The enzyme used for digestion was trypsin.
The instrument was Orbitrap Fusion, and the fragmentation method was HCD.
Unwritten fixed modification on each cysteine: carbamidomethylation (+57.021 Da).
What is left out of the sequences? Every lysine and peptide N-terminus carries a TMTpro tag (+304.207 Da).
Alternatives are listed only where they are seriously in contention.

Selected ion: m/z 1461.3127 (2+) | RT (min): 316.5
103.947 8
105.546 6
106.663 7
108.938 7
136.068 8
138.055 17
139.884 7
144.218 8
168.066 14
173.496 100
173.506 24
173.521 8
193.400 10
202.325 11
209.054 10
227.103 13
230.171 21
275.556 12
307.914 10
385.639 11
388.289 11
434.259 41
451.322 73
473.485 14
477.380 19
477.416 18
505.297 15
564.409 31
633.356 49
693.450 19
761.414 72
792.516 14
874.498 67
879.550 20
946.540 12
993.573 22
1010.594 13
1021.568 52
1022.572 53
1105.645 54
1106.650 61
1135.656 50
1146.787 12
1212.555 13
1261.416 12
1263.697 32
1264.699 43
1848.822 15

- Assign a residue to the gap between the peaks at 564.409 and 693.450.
  Between the peaks lies a gap of 129.041, matching glutamate (E), for which the residue mass is 129.043.

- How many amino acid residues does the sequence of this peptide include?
  Residues: 20.

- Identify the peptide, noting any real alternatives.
  * EAQQLFLEPEVLDPESVELK (high)

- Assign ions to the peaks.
  227.103 int. EP, 434.259 b1, 451.322 y1, 505.297 b2, 564.409 y2, 633.356 b3, 693.450 y3, 761.414 b4, 792.516 y4, 874.498 b5, 879.550 y5, 993.573 a6, 1021.568 b6, 1022.572 b6+i, 1105.645 y7, 1106.650 y7+i, 1263.697 b8, 1264.699 b8+i

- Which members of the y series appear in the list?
  y1, y2, y3, y4, y5 and y7.

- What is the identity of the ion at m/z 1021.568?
  The ion b6 gives the peak at m/z 1021.568; it corresponds to the first 6 residues (EAQQLF), charge 1+.